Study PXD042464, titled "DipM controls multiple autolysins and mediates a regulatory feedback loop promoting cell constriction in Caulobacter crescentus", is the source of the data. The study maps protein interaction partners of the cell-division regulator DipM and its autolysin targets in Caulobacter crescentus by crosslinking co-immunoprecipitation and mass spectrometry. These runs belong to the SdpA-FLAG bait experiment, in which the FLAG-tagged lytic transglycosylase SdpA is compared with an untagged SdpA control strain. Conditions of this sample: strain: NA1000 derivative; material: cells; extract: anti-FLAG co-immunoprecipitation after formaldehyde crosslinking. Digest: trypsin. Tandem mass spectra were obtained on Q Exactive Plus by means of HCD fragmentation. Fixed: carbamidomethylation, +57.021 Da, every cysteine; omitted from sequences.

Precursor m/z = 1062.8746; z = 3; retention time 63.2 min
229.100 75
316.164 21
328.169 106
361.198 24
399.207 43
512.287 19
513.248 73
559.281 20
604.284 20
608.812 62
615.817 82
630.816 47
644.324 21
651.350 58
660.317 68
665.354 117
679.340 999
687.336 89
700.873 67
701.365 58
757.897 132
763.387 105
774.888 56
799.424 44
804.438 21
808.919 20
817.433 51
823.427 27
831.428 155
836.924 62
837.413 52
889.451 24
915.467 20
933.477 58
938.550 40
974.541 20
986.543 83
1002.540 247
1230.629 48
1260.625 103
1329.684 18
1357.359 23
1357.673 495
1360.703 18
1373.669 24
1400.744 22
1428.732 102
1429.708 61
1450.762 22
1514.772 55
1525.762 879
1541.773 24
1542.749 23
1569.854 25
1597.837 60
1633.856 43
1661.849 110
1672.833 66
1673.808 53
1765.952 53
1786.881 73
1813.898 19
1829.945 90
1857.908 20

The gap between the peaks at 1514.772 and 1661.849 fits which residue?
A gap of 147.077 fits phenylalanine (F), residue mass 147.068.

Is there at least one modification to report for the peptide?
Yes. Modification list: oxidation on M4.

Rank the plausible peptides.
RKGM[+15.9949]DTLALPMVANFPAPPTEEASTAIWR
Confidence: 99%

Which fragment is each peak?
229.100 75 int PM
316.164 21 int FPA
328.169 106 int PMV
361.198 24 y2+
399.207 43 int PMVA
512.287 19 ?
513.248 73 int PMVAN
559.281 20 ?
604.284 20 b5+
608.812 62 ?
615.817 82 b11++
630.816 47 y11++
644.324 21 ?
651.350 58 ?
660.317 68 int PMVANF
665.354 117 b12++
679.340 999 y12++
687.336 89 b6-H2O+
700.873 67 b13++
701.365 58 ?
757.897 132 b14++
763.387 105 y14++
774.888 56 ?
799.424 44 ?
804.438 21 y7+
808.919 20 ?
817.433 51 ?
823.427 27 ?
831.428 155 b15++
836.924 62 y15++
837.413 52 ?
889.451 24 b8+
915.467 20 b17++
933.477 58 y8+
938.550 40 ?
974.541 20 a9+
986.543 83 ?
1002.540 247 b9+
1230.629 48 b11+
1260.625 103 y11+
1329.684 18 b12+
1357.359 23 ?
1357.673 495 y12+
1360.703 18 ?
1373.669 24 ?
1400.744 22 b13+
1428.732 102 y13+
1429.708 61 ?
1450.762 22 ?
1514.772 55 b14+
1525.762 879 y14+
1541.773 24 ?
1542.749 23 ?
1569.854 25 ?
1597.837 60 ?
1633.856 43 a15+
1661.849 110 b15+
1672.833 66 y15+
1673.808 53 ?
1765.952 53 b17-CH4SO+
1786.881 73 y16+
1813.898 19 ?
1829.945 90 b17+
1857.908 20 y17+